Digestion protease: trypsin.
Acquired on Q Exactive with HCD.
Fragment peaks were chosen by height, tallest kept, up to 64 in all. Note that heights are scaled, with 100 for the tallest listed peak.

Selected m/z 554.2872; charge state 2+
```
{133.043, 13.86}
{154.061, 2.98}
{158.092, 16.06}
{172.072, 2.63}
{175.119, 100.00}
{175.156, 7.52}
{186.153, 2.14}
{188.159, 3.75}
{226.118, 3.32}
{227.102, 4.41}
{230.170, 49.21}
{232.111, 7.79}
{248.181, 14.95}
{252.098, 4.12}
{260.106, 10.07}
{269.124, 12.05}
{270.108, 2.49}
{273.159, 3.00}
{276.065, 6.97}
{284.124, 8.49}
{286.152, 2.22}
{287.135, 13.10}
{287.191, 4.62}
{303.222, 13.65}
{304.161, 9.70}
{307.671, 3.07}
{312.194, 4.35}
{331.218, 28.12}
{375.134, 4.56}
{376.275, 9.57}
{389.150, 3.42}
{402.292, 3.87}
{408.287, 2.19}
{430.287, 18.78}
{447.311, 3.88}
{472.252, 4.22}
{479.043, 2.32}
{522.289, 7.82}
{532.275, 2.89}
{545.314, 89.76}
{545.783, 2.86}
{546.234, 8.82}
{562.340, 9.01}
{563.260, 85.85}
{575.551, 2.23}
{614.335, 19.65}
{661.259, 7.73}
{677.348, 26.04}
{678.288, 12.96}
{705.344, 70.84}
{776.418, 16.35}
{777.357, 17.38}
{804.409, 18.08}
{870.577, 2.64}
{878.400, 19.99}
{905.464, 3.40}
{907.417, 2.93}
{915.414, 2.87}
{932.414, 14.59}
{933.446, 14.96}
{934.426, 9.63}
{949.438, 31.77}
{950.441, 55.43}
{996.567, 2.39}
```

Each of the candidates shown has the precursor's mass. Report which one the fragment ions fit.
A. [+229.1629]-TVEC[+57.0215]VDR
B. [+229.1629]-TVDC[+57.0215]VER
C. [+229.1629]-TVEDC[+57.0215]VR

Candidate B, [+229.1629]-TVDC[+57.0215]VER.

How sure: very strong
Assigned peaks: {"175.119": "y1", "304.161": "y2", "563.260": "y4", "678.288": "y5", "777.357": "y6", "331.218": "b1", "430.287": "b2", "545.314": "b3", "705.344": "b4", "804.409": "b5", "933.446": "b6", "158.092": "y1-NH3", "286.152": "y2-H2O", "287.135": "y2-NH3", "546.234": "y4-NH3", "661.259": "y5-NH3", "303.222": "a1", "402.292": "a2", "677.348": "a4", "776.418": "a5", "905.464": "a6", "232.111": "internal C[+57.0215]V-CO", "260.106": "internal C[+57.0215]V", "276.065": "internal DC[+57.0215]", "375.134": "internal VDC[+57.0215]", "389.150": "internal C[+57.0215]VE", "133.043": "immonium C(cam)", "230.170": "tag ion"}